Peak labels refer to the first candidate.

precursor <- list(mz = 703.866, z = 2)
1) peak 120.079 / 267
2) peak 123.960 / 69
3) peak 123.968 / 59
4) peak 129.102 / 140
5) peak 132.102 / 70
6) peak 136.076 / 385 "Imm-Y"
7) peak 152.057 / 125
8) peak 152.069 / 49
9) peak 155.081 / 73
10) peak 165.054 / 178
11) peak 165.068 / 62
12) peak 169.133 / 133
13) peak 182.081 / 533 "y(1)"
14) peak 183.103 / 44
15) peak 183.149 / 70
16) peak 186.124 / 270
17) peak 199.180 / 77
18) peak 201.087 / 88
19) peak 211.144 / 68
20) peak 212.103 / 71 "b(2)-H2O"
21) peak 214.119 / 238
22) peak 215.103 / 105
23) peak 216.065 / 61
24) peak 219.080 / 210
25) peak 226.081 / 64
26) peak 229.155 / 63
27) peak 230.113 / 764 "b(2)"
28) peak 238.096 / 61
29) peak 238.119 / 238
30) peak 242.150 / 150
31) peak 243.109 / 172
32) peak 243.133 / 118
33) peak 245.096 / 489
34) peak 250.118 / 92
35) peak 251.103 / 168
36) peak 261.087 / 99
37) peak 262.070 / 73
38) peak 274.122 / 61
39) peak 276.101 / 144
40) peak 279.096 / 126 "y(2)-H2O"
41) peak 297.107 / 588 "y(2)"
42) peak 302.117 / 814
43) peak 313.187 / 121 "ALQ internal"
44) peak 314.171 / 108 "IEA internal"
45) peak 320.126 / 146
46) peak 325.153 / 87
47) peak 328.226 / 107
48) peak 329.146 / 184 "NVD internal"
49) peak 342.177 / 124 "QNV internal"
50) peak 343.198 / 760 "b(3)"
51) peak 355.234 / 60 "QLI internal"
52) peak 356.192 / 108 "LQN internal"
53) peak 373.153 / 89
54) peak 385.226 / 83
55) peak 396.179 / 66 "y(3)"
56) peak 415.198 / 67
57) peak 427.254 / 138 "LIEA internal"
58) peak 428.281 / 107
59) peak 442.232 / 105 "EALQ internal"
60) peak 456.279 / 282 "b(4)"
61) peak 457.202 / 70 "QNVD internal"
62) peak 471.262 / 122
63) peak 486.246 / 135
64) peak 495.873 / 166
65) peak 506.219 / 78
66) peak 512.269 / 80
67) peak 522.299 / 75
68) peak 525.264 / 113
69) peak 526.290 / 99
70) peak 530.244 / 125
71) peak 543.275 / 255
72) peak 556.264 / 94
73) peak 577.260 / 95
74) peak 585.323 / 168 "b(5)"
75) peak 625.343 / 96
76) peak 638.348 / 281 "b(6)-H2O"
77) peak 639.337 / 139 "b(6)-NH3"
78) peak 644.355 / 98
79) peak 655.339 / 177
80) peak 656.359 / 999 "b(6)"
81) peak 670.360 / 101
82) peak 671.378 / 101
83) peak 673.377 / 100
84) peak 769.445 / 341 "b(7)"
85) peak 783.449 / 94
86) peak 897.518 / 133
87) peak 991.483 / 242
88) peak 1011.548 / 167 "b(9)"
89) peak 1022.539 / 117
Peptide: TQLIEALQNVDY, 0.99
Mods: none; Theoretical neutral mass: 1405.7089 Da; Cleavages seen: 9 of 11; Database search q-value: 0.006; Source protein: Polyamine-transporting ATPase 13A3 (ATP13A3, Q9H7F0); Residues: 865-876; Taxon: Homo sapiens

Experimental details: The material is from Homo sapiens. Sample details: strain: C1R.B*35:01; material: B-lymphoblastoid cells; genotype: transfected with HLA-B*35:01; treatment: uninfected; extract: HLA class I peptides immunopurified with W6/32 antibody; fraction: pool 7. The peptides went into the measurement without being digested by a protease. Spectra from Q Exactive.